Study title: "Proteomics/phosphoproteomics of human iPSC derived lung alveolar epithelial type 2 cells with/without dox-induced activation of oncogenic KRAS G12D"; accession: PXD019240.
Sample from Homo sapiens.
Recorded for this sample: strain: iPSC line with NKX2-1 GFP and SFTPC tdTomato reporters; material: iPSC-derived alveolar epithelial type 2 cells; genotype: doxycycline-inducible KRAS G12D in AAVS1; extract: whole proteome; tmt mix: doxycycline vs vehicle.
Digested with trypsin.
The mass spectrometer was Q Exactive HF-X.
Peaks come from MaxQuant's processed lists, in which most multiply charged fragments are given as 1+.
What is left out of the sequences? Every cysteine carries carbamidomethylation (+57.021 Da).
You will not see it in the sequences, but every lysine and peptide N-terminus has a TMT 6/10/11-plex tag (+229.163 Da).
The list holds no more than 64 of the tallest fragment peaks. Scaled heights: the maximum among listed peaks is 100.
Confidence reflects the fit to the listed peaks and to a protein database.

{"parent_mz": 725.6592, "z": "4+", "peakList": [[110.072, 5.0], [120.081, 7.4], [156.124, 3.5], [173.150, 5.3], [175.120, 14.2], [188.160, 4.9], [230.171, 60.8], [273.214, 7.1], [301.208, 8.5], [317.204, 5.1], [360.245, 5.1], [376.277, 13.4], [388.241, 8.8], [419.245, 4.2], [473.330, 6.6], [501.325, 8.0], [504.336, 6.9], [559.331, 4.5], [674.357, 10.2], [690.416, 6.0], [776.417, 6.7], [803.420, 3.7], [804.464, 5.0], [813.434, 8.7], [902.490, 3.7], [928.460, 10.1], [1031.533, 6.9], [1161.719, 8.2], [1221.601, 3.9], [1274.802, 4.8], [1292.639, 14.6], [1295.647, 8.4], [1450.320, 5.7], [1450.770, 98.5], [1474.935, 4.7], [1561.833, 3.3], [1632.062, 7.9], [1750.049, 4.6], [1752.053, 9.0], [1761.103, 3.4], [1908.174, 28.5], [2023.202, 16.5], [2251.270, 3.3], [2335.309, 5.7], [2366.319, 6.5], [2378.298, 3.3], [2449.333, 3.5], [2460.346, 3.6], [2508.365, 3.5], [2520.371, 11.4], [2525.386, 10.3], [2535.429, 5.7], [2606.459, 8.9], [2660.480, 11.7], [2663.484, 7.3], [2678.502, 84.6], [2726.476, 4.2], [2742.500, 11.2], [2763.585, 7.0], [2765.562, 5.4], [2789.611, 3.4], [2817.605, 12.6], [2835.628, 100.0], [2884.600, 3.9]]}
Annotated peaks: [(376.277, "y1"), (504.336, "y2"), (690.416, "y3"), (804.464, "y4"), (1161.719, "y5"), (1274.802, "y6"), (1632.062, "y7"), (1761.103, "y8"), (1908.174, "y9"), (2023.202, "y10"), (301.208, "b1"), (388.241, "b2"), (501.325, "b3"), (2335.309, "y13-CH4SO"), (2535.429, "y15-CH4SO"), (813.434, "b6-CH4SO"), (928.460, "b7-CH4SO"), (1561.833, "b10-CH4SO"), (2378.298, "b14-H2O"), (2460.346, "b15-CH4SO"), (273.214, "a1"), (360.245, "a2"), (473.330, "a3"), (1450.320, "prec(2+)"), (120.081, "imm. F"), (230.171, "whole tag")]
Candidates, best first:
  ASLM(+15.99)NDDFEKIKNWQK, very strong
Molecular formula: C119[13C]16H215N27[15N]4O36S; Mass error: -0.3 ppm; Share of listed intensity explained: 33%; Cleavages seen: 13 of 15; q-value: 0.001